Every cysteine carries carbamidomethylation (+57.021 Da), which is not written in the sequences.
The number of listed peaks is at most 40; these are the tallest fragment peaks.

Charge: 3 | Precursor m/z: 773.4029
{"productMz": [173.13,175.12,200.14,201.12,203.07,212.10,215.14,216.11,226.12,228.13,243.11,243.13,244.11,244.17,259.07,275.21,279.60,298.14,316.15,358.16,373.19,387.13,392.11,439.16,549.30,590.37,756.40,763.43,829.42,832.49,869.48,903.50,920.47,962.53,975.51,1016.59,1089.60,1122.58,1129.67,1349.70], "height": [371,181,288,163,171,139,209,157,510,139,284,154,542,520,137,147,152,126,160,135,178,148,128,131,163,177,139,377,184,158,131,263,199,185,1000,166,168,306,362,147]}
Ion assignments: 175.12 -> y1, 549.30 -> y5, 763.43 -> y7, 975.51 -> y9, 1122.58 -> y10, 244.11 -> b2, 756.40 -> b7, 216.11 -> a2, 373.19 -> int(PQF)
Putative IDs: {"GWVTQIATNPQFPDTILSSSR": "strong"}
Mods: none
Theoretical neutral mass: 2317.1703 Da
Precursor mass error: +7.2 ppm
Explained intensity: 32%
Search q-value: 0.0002
From protein: Small ribosomal subunit protein RACK1 (RRG08_063695, A0AAE1DDR0)
Residues: 17-37
Order not fixed by the main ion series: G1-W2, V3-A7, T8-Q11, P13-D14, T15-I16, L17-S20
Probably co-isolated: TVSKDELFLLEDSCPQVILTSLANNRK, charge 4, m/z 773.41; its peaks: 201.12 -> b2, 903.50 -> y8, 920.47 -> b8, 1016.59 -> y9, 1129.67 -> y10

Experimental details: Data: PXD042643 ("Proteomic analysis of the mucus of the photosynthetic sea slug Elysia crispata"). The biological material was derived from Elysia crispata. Mucus extracted in Tris/urea/SDS buffer, reduced, alkylated, acetone-precipitated; SDS-PAGE, in-gel trypsin digestion; nanoLC (EASY-Spray C18, 120 min gradient) on Q Exactive Orbitrap MS/MS. Digestion of the proteins employed trypsin. Tandem mass spectra were obtained on Q Exactive by means of HCD fragmentation.